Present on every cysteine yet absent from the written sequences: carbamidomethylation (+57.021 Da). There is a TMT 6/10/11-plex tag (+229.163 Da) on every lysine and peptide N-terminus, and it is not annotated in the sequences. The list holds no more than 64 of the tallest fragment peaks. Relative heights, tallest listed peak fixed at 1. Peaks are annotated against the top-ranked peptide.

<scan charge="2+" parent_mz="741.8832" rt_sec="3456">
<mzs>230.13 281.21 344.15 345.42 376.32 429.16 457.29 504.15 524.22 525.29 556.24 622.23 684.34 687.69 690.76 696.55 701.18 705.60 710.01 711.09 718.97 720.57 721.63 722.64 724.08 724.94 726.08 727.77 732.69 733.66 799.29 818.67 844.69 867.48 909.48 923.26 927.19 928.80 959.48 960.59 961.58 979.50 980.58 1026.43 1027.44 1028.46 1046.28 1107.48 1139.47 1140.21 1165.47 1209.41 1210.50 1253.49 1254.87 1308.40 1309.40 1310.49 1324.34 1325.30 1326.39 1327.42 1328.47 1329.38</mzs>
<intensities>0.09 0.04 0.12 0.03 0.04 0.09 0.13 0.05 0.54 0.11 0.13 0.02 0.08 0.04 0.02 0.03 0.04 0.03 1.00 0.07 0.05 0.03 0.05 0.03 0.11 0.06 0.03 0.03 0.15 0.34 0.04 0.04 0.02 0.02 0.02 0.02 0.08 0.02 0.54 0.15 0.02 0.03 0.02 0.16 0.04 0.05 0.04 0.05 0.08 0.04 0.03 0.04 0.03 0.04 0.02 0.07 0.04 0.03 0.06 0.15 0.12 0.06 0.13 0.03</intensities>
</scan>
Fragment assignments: b1 (344.15); a2 (429.16); b2 (457.29); y4 (524.22); y4 iso1 (525.29); b3 (556.24); y5-NH3 (622.23); b4 (684.34); p-H2O^2 (732.69); p-NH3^2 (733.66); y6 (799.29); y7 (927.19); b6 (959.48); b6 iso1 (960.59); y8 (1026.43); y8 iso1 (1027.44); b7-H2O (1028.46); y9 (1139.47); b8 (1209.41); b8 iso1 (1210.50)
ID: NIVQCDSYVR
Confidence in the match: very high
Formula: C60[13C]4H104N17[15N]O20S
Mass error: +1.3 ppm
Share of listed intensity explained: 50%
Backbone bonds with an ion: 6 of 9
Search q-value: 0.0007
Organism: Mus musculus
Residues whose order the peaks leave open: C5-D6, S7-Y8, V9-R10

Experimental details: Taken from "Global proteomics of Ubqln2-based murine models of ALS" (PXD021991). Species listed for the study: Homo sapiens and Mus musculus. Sample conditions: material: hippocampus; tmt channels: Ubqln2 knockout and wild type littermates mixed; method: TMT10-plex SPS-MS3, Orbitrap Fusion; fraction: 3. The enzyme used for digestion was trypsin. MS/MS fragmentation: CID. MS2 resolution: low (0.5 m/z tolerance).